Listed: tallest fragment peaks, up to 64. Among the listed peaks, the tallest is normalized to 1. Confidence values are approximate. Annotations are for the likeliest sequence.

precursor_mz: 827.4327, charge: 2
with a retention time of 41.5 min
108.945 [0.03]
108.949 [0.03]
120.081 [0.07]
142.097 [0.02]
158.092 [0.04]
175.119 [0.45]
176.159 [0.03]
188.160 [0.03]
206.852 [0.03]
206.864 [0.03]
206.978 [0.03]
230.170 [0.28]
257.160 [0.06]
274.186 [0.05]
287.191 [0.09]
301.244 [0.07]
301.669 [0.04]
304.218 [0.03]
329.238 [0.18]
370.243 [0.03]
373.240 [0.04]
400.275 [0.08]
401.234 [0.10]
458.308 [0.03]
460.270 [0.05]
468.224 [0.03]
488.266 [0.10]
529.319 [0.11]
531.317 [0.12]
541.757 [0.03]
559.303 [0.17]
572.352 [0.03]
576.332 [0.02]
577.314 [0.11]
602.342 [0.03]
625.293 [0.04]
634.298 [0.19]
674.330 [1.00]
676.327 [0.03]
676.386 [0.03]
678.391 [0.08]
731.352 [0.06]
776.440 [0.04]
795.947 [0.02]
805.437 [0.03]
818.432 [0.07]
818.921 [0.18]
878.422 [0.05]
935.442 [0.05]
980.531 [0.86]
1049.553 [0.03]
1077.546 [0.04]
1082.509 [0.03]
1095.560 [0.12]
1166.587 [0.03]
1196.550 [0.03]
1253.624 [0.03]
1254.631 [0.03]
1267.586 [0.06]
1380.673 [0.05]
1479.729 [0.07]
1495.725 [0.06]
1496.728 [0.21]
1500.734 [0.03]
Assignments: y1 175.12, y2 274.19, y4 458.31, y5 572.35, y7 776.44, y9 980.53, y10 1095.56, y11 1166.59, y12 1253.62, b1 287.19, b2 401.23, b3 488.27, b4 559.30, b5 674.33, b6 731.35, b7 878.42, b8 935.44, b9 1082.51, b10 1196.55, b11 1267.59, b12 1380.67, b13 1479.73, y1-NH3 158.09, y2-NH3 257.16, y3-NH3 370.24, a2 373.24, a3 460.27, precursor-H2O^2 818.43, precursor-NH3^2 818.92, imm. F 120.08, tag ion 230.17, y12 M+1 1254.63
Possible peptides:
1. [TMT6plex]-GNSAN[Deamidated]GFGFNALVR (prob. 99%)
PTMs: a TMT 6/10/11-plex tag on the N-terminus and deamidation on N5
Theoretical neutral mass: 1652.8474 Da
Precursor error: +2.1 ppm
Matched intensity: 70%
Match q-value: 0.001
Protein match: Porin family protein (DQK91_12955, A0A6P1ZGC4)
Residues: 88-101

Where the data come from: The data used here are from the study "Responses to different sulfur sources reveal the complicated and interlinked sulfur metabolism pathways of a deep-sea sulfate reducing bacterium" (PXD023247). The sample is from Oceanidesulfovibrio marinus. Conditions of this sample: run type: fraction series; strain: CS1; material: cells. Proteins were digested with trypsin. Tandem mass spectra were obtained on Q Exactive Plus by means of HCD fragmentation.